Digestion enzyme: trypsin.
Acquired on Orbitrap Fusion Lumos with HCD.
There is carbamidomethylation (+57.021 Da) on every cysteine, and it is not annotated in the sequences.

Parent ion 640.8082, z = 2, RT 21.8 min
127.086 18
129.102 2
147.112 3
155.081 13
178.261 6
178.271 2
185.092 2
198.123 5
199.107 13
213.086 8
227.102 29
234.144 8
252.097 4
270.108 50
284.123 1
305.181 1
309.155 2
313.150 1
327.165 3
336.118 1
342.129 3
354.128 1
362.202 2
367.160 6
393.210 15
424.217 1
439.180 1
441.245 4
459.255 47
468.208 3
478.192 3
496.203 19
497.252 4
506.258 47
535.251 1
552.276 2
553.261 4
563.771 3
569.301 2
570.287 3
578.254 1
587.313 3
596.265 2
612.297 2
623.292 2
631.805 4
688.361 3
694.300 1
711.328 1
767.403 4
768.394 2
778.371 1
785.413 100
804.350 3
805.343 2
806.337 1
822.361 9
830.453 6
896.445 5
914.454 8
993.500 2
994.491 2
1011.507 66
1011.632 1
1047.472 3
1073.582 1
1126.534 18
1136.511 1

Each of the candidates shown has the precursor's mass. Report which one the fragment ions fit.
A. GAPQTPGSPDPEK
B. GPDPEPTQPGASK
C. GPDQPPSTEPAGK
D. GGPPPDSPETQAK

B, i.e. GPDPEPTQPGASK. Matched ions (b and y): 3 for A, 22 for B, 8 for C and 4 for D.

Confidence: 0.99
Interpreted peaks: 785.413 (y8), 1011.507 (y10), 270.108 (b3), 506.258 (y10^2+), 459.255 (y5), 227.102 (internal-PE), 496.203 (b5), 127.086 (a2), 1126.534 (y11), 393.210 (y8^2+), 155.081 (b2), 199.107 (internal-PT), 822.361 (b8), 234.144 (y2), 914.454 (y9), 213.086 (internal-PD), 367.160 (b4), 896.445 (y9-H2O), 441.245 (y5-H2O), 497.252 (y10-H2O^2+), 553.261 (internal-PEPTQ), 252.097 (b3-H2O), 631.805 (precursor-H2O^2+), 767.403 (y8-H2O), 327.165 (internal-PTQ), 563.771 (y11^2+), 804.350 (b8-H2O), 688.361 (y7), 468.208 (a5), 587.313 (y6), 342.129 (internal-DPE), 478.192 (b5-H2O), 570.287 (y6-NH3), 1047.472 (b11), 147.112 (y1), 612.297 (y12^2+), 768.394 (y8-NH3), 129.102 (y1-H2O), 993.500 (y10-H2O), 552.276 (internal-PTQPGA), 309.155 (internal-PTQ-H2O), 185.092 (internal-PD-CO), 569.301 (y6-H2O), 362.202 (y4), 439.180 (internal-PDPE), 305.181 (y3), 424.217 (internal-PTQP), 694.300 (b7), 313.150 (internal-PGAS)